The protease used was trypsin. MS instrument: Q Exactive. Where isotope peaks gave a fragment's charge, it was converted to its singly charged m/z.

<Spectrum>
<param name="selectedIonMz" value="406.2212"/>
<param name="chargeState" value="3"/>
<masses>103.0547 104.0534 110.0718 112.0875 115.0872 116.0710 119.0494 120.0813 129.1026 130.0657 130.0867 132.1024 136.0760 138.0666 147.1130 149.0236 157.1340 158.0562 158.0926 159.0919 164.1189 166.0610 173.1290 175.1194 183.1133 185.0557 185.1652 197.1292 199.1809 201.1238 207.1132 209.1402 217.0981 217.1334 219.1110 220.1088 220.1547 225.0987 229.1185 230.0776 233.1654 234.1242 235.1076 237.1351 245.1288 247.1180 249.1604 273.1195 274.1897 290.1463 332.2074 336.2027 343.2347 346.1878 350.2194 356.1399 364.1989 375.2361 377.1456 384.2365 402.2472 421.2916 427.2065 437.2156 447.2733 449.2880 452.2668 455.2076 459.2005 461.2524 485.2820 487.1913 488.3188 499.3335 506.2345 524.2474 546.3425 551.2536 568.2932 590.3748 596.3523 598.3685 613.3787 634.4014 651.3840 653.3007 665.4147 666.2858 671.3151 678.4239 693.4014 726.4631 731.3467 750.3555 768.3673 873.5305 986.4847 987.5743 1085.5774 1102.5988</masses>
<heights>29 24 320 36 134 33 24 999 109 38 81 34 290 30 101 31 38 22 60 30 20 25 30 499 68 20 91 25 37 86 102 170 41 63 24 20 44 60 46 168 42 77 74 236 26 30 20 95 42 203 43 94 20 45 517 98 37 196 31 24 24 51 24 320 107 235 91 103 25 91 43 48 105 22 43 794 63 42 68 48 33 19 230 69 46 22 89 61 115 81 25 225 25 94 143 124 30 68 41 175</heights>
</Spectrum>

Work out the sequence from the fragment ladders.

Precursor neutral mass is 1215.642 Da (m/z 406.2212, charge state 3+).

y ions, from the C-terminus, starting at water plus a proton (19.018):
y1 175.1194: +156.1016 = R
y2 290.1463: +115.0269 = D
y3 437.2156: +147.0693 = F
y4 524.2474: +87.0318 = S
y5 671.3151: +147.0677 = F
y6 768.3673: +97.0522 = P
Gap from the last y ion to MH+: 448.28 = a gap, not read here

b ions in order from the N-terminus, measured from a proton (1.007):
b(n) 350.2194: +349.2121 = a gap, not read here
b(n) 449.2880: +99.0686 = V
b(n) 546.3425: +97.0545 = P

Result: <gap 349.2121>VPFSFDR, incomplete where a mass is shown.

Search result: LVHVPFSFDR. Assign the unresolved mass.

The gap of 349.2121 is LVH, calculated 349.211.
Whole peptide: calculated 1215.640 Da, measured 1215.642.

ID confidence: confident, 99%
Assigned peaks: 175.1194 -> y1, 290.1463 -> y2, 437.2156 -> y3, 219.1110 -> y3²⁺, 524.2474 -> y4, 671.3151 -> y5, 768.3673 -> y6, 350.2194 -> b3, 449.2880 -> b4, 546.3425 -> b5, 158.0926 -> y1-NH3, 273.1195 -> y2-NH3, 506.2345 -> y4-H2O, 653.3007 -> y5-H2O, 750.3555 -> y6-H2O, 986.4847 -> y8-H2O, 332.2074 -> b3-H2O, 185.1652 -> a2, 421.2916 -> a4, 197.1292 -> internal VP, 207.1132 -> internal FS-CO, 209.1402 -> internal VH-CO, 217.0981 -> internal FS-H2O, 217.1334 -> internal PF-CO, 235.1076 -> internal FS, 237.1351 -> internal VH, 245.1288 -> internal PF, 336.2027 -> internal VHV, 110.0718 -> immonium H, 112.0875 -> immonium R-NH3, 120.0813 -> immonium F